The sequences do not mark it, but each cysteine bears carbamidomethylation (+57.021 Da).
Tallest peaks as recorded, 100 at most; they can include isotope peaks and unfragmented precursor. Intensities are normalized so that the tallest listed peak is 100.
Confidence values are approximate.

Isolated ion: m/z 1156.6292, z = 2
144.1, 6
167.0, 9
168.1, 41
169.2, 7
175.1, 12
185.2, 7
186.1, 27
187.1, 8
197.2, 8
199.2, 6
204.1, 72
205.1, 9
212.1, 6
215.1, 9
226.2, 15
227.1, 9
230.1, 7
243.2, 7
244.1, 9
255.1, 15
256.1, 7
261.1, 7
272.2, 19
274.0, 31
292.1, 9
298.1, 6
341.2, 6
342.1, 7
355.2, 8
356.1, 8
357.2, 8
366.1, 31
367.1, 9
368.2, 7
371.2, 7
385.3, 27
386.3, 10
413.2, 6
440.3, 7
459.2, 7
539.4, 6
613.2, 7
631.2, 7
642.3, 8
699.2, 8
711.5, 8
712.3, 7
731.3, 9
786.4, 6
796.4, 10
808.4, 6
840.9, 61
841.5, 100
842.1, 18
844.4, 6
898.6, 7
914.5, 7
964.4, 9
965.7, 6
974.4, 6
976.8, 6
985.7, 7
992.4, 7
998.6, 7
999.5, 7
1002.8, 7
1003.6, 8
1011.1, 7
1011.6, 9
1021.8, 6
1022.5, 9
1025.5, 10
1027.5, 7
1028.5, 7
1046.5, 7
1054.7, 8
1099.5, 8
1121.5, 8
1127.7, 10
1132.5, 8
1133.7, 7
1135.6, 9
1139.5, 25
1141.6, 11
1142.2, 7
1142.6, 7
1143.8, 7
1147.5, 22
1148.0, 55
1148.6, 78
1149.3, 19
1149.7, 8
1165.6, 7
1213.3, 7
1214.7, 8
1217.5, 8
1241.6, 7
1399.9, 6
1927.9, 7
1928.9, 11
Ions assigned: y1 +R (175.1), y2 +P (272.2), y3 +L (385.3), y5 +QE (642.3), y7 +GS (786.4), y8 +Q (914.5), y9 +L (1027.5), y14++ (840.9), y15++ +D (898.6), y17++ +PK (1011.1), y18++ +S (1054.7), b3 +GFS (292.1), b7 (731.3), b8 +L (844.4), b10 +VR (1099.5), b17 (1927.9), b17++ (964.4), y2-NH3 (255.1), y6-H2O (711.5), b3-H2O (274.0), b4-H2O (371.2), prec-H2O++ (1148.0), y3 M+1 (386.3)
Candidate: GFSPKDVLVRWLQGSQELPR
Probability: 0.99
Other contenders: none
PTMs: none; Chemical formula: C105H166N30O29; Calculated monoisotopic mass: 2311.2437 Da; Error: +0.1 ppm; Intensity explained: 27%; Bonds covered: 14 of 19; Order taken from the database: G1-F2, P4-K5, V9-R10, G14-S15, Q16-E17

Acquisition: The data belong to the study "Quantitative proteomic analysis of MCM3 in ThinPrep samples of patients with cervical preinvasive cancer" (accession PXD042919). The sample is from Homo sapiens. Recorded for this sample: material: cervical cytology cells (ThinPrep liquid-based sample); method: Orbitrap Fusion Lumos, DDA. Cleaved with trypsin. MS2 resolution: low (0.5 m/z tolerance).